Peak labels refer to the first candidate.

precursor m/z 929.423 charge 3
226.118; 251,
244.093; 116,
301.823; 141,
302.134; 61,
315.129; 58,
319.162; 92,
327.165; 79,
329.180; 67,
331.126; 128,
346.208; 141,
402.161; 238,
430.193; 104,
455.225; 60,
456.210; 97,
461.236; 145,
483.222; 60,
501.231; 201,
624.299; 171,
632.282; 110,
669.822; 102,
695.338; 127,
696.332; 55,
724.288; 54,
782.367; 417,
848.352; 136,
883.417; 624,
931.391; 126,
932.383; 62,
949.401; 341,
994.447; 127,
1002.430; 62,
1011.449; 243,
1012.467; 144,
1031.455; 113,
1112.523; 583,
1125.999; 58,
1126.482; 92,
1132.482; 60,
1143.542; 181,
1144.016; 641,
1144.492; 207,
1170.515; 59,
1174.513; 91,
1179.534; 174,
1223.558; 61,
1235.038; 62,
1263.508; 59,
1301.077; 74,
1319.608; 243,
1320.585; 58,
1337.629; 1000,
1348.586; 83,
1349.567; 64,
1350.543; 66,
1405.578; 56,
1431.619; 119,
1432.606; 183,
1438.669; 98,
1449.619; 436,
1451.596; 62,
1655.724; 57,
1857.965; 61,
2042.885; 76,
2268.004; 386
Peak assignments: 226.118 [int. PQ]; 244.093 [int. DQ]; 302.134 [b3]; 315.129 [int. DQA]; 327.165 [int. TPQ]; 329.180 [y3-NH3]; 331.126 [int. SDQ]; 346.208 [y3]; 402.161 [int. SDQA]; 430.193 [b4]; 455.225 [int. PQTQ]; 456.210 [int. ETPQ]; 461.236 [y4]; 483.222 [b5-H2O]; 501.231 [b5]; 624.299 [y5]; 632.282 [int. PQGPHD]; 695.338 [y6]; 782.367 [y7]; 883.417 [y8]; 994.447 [y9-NH3]; 1112.523 [y10]; 1170.515 [y22-NH3++]; 1223.558 [y11-NH3]; 1319.608 [y12-H2O]; 1320.585 [b25++]; 1337.629 [y12]; 1348.586 [b13]; 1431.619 [b14-H2O]; 1432.606 [b14-NH3]; 1438.669 [y13]; 1449.619 [b14]; 2042.885 [y19-H2O]; 2268.004 [y21-H2O]
Sequence: VSDQAPQGPHDSETPQTQTSAYDQAK
Reliability: 99%
Modified residues: none
Cleavages seen: 13 of 25
Source protein: BTB domain-containing protein (SMACR_07310, A0A8S8ZHR1)
Location: 735-760
Observed mass: 2785.247 Da

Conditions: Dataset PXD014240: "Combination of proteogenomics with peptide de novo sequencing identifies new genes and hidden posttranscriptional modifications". The biological source of the sample is Sordaria macrospora. Conditions of this sample: strain: R19027 (wild type); genotype: wild type; genome: PRJNA391581; material: mycelium; time: 7 days; medium: BMM liquid medium; method: trypsin digestion, pH 8. Proteolysis was carried out with trypsin.